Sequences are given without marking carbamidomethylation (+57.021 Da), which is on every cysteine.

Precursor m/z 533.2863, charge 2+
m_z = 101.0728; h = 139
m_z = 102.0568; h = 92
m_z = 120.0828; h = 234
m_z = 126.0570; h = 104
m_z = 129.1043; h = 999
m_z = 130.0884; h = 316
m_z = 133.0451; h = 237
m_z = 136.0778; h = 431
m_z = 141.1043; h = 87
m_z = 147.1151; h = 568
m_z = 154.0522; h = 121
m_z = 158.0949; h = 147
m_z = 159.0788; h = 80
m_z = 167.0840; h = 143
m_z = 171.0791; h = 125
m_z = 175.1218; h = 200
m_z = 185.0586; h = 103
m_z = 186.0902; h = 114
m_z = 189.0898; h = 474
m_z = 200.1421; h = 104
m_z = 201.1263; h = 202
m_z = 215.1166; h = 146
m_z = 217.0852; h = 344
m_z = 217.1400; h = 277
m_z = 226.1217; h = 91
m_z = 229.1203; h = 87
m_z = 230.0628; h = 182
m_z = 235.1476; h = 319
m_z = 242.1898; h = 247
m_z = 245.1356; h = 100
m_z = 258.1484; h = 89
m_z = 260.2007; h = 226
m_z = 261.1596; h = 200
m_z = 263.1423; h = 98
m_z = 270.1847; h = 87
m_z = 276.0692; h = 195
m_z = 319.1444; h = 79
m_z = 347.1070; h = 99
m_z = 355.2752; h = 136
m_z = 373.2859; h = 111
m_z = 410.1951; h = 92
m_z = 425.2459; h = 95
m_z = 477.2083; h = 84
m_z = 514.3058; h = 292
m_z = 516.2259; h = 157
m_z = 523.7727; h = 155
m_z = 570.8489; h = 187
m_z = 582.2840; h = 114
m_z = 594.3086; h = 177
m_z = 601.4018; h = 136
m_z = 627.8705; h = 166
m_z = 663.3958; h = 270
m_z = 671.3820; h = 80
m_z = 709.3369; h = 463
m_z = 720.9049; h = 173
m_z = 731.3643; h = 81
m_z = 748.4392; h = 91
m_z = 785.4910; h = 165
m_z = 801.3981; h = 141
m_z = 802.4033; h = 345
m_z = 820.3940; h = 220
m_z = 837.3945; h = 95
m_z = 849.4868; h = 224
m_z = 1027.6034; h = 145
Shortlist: {"SETM[+15.9949]DIIIK": 0.99}
Mods: oxidation on M4 | Error: +14.7 ppm | Matched intensity: 35% | Cleavages seen: 6 of 8 | Species: Brochothrix thermosphacta | Measured neutral mass: 1064.558 Da
Ions assigned: y1 at 147.1151; y2 at 260.2007; y3 at 373.2859; y5 at 601.4018; y6 at 748.4392; y7 at 849.4868; y7++ at 425.2459; b2 at 217.0852; y1-H2O at 129.1043; y1-NH3 at 130.0884; y2-H2O at 242.1898; y3-H2O at 355.2752; y7-CH4SO at 785.4910; a2 at 189.0898; internal TM[+15.9949]DI at 477.2083; immonium E at 102.0568

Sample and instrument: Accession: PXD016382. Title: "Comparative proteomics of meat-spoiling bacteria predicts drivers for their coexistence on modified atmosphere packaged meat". The sample: material: bacterial cells; medium: meat simulation medium; time: exponential growth phase. Digestion of the proteins employed trypsin. These are HCD spectra acquired on Q Exactive HF-X.